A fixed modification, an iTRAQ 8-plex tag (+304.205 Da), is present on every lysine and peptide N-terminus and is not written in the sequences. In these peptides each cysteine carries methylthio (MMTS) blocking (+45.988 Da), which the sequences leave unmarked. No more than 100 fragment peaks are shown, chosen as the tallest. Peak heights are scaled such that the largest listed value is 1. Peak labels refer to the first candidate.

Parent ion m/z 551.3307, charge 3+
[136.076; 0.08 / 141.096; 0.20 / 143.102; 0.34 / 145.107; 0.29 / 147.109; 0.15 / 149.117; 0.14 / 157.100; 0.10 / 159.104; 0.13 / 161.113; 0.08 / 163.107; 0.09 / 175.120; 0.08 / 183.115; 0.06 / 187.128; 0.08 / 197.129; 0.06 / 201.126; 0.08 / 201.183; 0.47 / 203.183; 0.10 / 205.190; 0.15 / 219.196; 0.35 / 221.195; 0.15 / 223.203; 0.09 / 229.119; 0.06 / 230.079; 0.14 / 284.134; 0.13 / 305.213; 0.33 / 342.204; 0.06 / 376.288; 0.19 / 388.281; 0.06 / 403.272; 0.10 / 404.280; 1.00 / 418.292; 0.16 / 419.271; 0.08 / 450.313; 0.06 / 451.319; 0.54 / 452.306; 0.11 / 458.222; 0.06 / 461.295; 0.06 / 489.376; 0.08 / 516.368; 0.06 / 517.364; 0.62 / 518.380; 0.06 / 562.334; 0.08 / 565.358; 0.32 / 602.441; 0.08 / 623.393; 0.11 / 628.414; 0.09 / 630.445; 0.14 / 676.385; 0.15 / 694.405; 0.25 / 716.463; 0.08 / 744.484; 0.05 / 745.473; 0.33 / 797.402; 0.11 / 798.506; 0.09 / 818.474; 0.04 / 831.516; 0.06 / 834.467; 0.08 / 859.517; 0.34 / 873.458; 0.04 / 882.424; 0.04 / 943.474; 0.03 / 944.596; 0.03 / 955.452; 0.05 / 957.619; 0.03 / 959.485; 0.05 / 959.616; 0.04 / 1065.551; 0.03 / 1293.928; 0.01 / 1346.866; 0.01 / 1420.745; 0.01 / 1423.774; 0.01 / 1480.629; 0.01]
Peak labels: y1 +K at 451.32, y2 +N at 565.36, y3 +E at 694.41, b1 +V at 404.28, b2 +L at 517.36, b3 +L at 630.45, b4 +D at 745.47, b5 +N at 859.52, y3-H2O at 676.39, a1 at 376.29, a2 at 489.38, a5 at 831.52, intact tag at 305.21
Putative peptide: VLLDNVENK
Match confidence: firm
Chemical formula: C59[13C]14H126N18[15N]2O22 | Calculated monoisotopic mass: 1650.9766 Da | Error: -3.8 ppm | Observed mass: 1650.970 Da

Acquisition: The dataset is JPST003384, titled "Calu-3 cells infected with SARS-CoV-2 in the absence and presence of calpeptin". Source species: Homo sapiens. Experimental condition: strain: Calu-3; material: cells. The enzyme used for digestion was trypsin. The experiment used TripleTOF 5600 as its mass spectrometer.